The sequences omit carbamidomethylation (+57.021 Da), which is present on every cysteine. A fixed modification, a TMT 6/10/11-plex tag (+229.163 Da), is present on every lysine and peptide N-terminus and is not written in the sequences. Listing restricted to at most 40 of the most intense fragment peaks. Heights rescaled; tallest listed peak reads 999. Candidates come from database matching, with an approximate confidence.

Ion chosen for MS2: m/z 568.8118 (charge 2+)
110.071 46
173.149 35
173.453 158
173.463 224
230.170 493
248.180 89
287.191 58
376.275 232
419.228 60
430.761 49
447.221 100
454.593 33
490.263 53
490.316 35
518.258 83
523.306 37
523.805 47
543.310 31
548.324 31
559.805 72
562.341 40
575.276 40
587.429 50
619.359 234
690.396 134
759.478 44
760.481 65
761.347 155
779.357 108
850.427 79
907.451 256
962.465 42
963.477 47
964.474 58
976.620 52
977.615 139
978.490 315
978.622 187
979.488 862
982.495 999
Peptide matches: {"GCAGGEK": "almost certain"}
Modified residues: only the fixed ones
Chemical formula: C41[13C]8H83N11[15N]2O15S
Theoretical neutral mass: 1135.6061 Da
Error: +2.6 ppm
Matched intensity: 31%
Bonds covered: 5 of 6
Protein's organism: Homo sapiens
Precursor neutral mass: 1135.609 Da
Stretches of unproven order: G5-E6
Ions assigned: 230.170 = whole tag | 287.191 = b1 | 376.275 = y1 | 419.228 = a2 | 447.221 = b2 | 490.263 = a3 | 518.258 = b3 | 559.805 = parent-H2O^2 | 562.341 = y3 | 575.276 = b4 | 619.359 = y4 | 690.396 = y5 | 761.347 = b6 | 850.427 = y6

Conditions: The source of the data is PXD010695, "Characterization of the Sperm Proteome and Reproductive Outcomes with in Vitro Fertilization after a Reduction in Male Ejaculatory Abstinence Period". Origin (species): Homo sapiens. Sperm proteins digested with trypsin; label-free LC-MS/MS proteomics and analysis of lysine modifications (trimethyl, butyryl, propionyl, malonyl). Recorded for this sample: material: sperm from semen; clinical group: normal. enzyme=trypsin. Acquisition: HCD on Orbitrap Fusion.